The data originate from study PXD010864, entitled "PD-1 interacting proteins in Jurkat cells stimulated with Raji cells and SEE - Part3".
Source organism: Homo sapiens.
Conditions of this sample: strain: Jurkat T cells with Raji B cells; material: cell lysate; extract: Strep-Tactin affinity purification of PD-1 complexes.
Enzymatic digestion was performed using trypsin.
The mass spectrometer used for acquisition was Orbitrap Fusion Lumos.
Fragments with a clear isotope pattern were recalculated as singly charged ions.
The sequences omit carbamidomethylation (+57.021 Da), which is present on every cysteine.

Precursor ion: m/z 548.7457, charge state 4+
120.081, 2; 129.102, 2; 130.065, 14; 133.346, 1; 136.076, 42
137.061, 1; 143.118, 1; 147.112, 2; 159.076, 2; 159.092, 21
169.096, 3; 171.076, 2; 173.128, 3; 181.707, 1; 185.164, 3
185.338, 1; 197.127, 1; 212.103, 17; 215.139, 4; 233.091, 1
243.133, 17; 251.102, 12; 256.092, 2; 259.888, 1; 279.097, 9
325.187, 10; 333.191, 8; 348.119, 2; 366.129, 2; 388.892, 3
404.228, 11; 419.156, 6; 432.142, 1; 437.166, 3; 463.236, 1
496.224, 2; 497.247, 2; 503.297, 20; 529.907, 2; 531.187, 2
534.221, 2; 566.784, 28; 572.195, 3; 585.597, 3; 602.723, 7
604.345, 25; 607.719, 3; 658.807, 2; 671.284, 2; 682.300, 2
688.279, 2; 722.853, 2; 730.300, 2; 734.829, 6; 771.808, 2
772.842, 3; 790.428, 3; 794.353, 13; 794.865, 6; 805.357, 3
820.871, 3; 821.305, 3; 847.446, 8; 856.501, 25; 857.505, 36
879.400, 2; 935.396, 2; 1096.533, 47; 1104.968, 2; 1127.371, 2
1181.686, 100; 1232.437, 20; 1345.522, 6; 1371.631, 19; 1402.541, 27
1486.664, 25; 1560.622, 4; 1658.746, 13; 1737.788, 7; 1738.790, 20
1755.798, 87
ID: YDSAPATDGSGTALGWTVAWK and a calcium ion in place of two protons (+37.947 Da), position not fixed by the fragments
Est. probability: 90%
Source protein: Streptavidin (P22629) | Precursor neutral mass: 2190.954 Da
Interpreted peaks: y(1) = 147.112; y(2) = 333.191; y(3) = 404.228; y(4) = 503.297; y(5) = 604.345; y(6) = 790.428; y(7) = 847.446; y(14) = 1486.664; y(15)++ = 794.353; y(16) = 1658.746; y(17) = 1755.798; b(2) = 279.097; b(3) = 366.129; b(4) = 437.166; b(5) = 534.221; b(13) = 1232.437; b(14) = 1345.522; b(15) = 1402.541; y(1)-H2O = 129.102; y(14)-H2O++ = 734.829; y(16)-H2O++ = 820.871; y(17)-H2O = 1737.788; b(3)-H2O = 348.119; b(4)-H2O = 419.156; a(2) = 251.102; SA internal = 159.076; AP internal = 169.096; imm Y = 136.076; imm W = 159.092